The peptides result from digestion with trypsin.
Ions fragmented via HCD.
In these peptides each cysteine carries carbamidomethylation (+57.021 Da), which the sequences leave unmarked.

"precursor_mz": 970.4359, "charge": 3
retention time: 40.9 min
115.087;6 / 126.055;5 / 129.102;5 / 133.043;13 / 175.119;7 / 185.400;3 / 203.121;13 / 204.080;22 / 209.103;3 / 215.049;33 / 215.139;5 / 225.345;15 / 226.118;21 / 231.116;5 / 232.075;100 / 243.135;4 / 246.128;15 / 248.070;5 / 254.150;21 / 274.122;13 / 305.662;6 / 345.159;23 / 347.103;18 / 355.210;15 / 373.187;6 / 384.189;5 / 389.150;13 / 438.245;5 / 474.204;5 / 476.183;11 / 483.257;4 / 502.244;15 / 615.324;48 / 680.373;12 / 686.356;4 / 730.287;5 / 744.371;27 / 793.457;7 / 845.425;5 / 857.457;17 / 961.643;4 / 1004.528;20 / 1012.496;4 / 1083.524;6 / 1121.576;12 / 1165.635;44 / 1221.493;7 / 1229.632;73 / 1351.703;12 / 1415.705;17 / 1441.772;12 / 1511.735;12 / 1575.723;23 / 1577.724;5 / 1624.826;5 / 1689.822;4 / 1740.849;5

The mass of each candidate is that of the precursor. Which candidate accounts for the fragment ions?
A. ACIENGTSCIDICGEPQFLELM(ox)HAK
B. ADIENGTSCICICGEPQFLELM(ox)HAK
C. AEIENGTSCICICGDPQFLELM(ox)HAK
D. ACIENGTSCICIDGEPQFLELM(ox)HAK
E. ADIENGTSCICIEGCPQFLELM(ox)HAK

Answer: A, ACIENGTSCIDICGEPQFLELM(ox)HAK. A count of matched b and y ions gives 13 for A, 10 for B, 7 for C, 11 for D and 9 for E.

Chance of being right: 99%
Fragment ions: 129.102 is y1-H2O | 133.043 is immonium C(cam) | 204.080 is a2 | 209.103 is int(HA) | 215.139 is int(IE-CO) | 226.118 is int(PQ) | 232.075 is b2 | 243.135 is int(IE) | 246.128 is int(CI-CO) | 248.070 is int(SC) | 274.122 is int(CI) | 345.159 is b3 | 347.103 is int(CGE) | 355.210 is y3 | 373.187 is int(PQF) | 389.150 is int(CID) | 438.245 is y4-CH4SO | 474.204 is b4 | 476.183 is int(SCID) | 502.244 is y4 | 615.324 is y5 | 680.373 is y6-CH4SO | 744.371 is y6 | 793.457 is y7-CH4SO | 857.457 is y7 | 1004.528 is y8 | 1165.635 is y10-CH4SO | 1221.493 is b11 | 1229.632 is y10 | 1351.703 is y12-CH4SO | 1415.705 is y12 | 1511.735 is y13-CH4SO | 1575.723 is y13 | 1624.826 is y14-CH4SO